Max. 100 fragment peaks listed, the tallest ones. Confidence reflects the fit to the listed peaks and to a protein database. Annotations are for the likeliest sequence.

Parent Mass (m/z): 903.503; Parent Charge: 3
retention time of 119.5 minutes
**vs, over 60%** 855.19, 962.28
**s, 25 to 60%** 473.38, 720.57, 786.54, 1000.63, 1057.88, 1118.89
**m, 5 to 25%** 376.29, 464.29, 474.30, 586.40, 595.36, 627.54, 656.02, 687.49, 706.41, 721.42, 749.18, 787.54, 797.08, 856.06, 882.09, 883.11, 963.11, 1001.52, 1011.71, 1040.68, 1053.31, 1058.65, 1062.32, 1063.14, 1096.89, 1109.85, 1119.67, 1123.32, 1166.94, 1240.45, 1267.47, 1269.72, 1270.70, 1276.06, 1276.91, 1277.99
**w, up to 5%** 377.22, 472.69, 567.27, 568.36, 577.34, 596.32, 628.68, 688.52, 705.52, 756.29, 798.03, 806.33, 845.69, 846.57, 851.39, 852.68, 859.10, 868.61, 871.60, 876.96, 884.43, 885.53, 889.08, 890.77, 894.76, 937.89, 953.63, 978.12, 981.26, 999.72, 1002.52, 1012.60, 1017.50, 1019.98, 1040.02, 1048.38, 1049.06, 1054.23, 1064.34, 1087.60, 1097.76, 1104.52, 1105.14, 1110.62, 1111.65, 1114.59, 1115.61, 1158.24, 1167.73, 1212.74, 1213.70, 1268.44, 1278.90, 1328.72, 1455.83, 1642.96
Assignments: y1 +K[TMT6plex] at 376.29, y2 +P at 473.38, y3 +L at 586.40, y4 +T at 687.49, y5 +V at 786.54, y7 +VD at 1000.63, y8 +D at 1115.61, y9 +P at 1212.74, y10 +G at 1269.72, y12 +GE at 1455.83, y16(2+) at 1057.88, y17(2+) +M at 1123.32, b2 +[TMT6plex]-FS at 464.29, b3 +M at 595.36, b7(2+) at 627.54, b9(2+) +GE at 720.57, b12(2+) +GPD at 855.19, b14(2+) +VD at 962.28, b15(2+) +V at 1011.71, b16(2+) +T at 1062.32, b17(2+) +L at 1118.89, b3-H2O at 577.34, b16-H2O(2+) at 1053.31, b17-H2O(2+) at 1109.85, b10(2+) or y17(3+) at 749.18, y18(2+) or b18(2+) at 1166.94, y2 isotope at 474.30, b3 isotope at 596.32, y4 isotope at 688.52, y5 isotope at 787.54, y7 isotope at 1001.52, y10 isotope at 1270.70
Top candidate: [TMT6plex]-FSMPGFK[TMT6plex]GEGPDVDVTLPK[TMT6plex]
Posterior probability: 99%
Modifications: a TMT 6/10/11-plex tag on the N-terminus, a TMT 6/10/11-plex tag on K7 and a TMT 6/10/11-plex tag on K19
Elemental formula: C116[13C]12H201N24[15N]3O34S
Theoretical neutral mass: 2707.4864 Da
Explained intensity: 67%
Backbone bonds with an ion: 12 of 18
Taxon: Homo sapiens
Neutral mass: 2707.487 Da

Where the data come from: Sample: Homo sapiens. Conditions of this sample: fraction: 2. Enzyme used for proteolysis: trypsin. Peptides were fragmented with CID and the spectra were recorded on Orbitrap Fusion Lumos. Expect fragment mass errors of up to 0.5 m/z.